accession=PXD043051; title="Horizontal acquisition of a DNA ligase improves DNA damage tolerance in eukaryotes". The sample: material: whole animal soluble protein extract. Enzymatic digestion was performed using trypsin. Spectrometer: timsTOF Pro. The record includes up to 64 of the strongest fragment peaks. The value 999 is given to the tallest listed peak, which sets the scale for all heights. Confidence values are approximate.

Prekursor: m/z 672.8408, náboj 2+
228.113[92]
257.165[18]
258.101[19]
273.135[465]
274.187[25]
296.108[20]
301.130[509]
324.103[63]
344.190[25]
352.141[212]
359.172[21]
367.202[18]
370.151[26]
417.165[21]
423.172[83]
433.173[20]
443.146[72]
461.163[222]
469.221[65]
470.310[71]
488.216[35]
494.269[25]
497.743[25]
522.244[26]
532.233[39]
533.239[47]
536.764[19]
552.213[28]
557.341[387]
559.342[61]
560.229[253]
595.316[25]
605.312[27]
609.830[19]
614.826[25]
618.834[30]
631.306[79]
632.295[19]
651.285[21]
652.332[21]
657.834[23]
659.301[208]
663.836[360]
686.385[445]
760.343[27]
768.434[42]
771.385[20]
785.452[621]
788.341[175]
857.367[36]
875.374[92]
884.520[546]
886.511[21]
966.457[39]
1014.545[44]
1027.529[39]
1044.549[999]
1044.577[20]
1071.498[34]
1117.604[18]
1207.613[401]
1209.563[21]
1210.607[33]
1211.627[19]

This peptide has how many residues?
Peptide length = 11 residues.

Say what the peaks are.
273.135 (a2) | 274.187 (y2) | 296.108 (internal YC[Carbamidomethyl]-28) | 301.130 (b2) | 324.103 (internal YC[Carbamidomethyl]) | 359.172 (internal C[Carbamidomethyl]VV) | 423.172 (internal YC[Carbamidomethyl]V) | 443.146 (b3-18) | 461.163 (b3) | 470.310 (y4) | 488.216 (internal C[Carbamidomethyl]VVE) | 532.233 (a4) | 557.341 (y5) | 560.229 (b4) | 631.306 (a5) | 659.301 (b5) | 663.836 (parent-18^2+) | 686.385 (y6) | 760.343 (a6) | 768.434 (y7-17) | 785.452 (y7) | 788.341 (b6) | 857.367 (b7-18) | 875.374 (b7) | 884.520 (y8) | 1027.529 (y9-17) | 1044.549 (y9) | 1071.498 (b9) | 1207.613 (y10)

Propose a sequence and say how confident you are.
HYC[Carbamidomethyl]VVESPVVR - firm